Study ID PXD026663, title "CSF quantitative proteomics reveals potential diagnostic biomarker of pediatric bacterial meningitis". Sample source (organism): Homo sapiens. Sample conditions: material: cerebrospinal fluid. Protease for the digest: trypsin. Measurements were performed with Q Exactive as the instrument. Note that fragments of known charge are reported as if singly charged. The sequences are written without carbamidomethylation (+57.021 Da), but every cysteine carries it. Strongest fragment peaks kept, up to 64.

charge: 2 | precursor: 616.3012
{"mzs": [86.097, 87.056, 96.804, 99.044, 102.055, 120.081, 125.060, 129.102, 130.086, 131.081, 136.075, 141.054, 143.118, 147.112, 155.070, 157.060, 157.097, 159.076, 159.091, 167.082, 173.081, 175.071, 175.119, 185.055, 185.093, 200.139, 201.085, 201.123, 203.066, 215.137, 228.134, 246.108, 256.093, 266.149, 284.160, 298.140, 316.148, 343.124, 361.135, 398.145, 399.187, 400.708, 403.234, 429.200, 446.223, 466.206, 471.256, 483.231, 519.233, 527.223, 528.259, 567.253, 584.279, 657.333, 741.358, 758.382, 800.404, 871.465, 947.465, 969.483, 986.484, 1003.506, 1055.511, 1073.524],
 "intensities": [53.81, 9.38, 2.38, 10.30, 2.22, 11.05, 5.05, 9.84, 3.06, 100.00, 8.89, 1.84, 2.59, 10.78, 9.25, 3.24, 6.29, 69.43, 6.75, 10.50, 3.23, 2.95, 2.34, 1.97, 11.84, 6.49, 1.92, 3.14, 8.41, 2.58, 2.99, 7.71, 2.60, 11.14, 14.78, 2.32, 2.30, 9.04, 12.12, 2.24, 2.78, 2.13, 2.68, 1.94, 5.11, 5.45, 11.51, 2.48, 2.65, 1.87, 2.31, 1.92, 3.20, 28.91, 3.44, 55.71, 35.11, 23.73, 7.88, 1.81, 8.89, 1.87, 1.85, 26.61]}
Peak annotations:
131.081  a2+
159.076  b2+
758.382  y6+
86.097  immonium L/I
657.333  y5+
1073.524  y9+
871.465  y7+
361.135  b4+
471.256  y4+
147.112  y1+
129.102  y1-H2O+
87.056  immonium N
343.124  b4-H2O+
986.484  y8+
203.066  int. SD
246.108  b3+
159.091  immonium W
200.139  int. NL-CO
741.358  y6-NH3+
130.086  y1-NH3+
228.134  int. NL
175.071  int. SD-CO
215.137  int. LT
298.140  int. SDL-H2O
528.259  y9-H2O++
316.148  int. SDL
398.145  int. WD[-18.0106]N
185.055  int. SD-H2O
1055.511  y9-H2O+
Rank 1: SASDLTWD[-18.0106]NLK, 85% or other, 15%
Formula: C54H82N14O19; Error: -0.2 ppm; Share of listed intensity explained: 71%; Cleavages seen: 7 of 10; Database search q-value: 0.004; Protein: Serotransferrin (TF, P02787); Location: 454-464; Organism: Homo sapiens; Residues the ladder does not order: S1-A2, D8-L10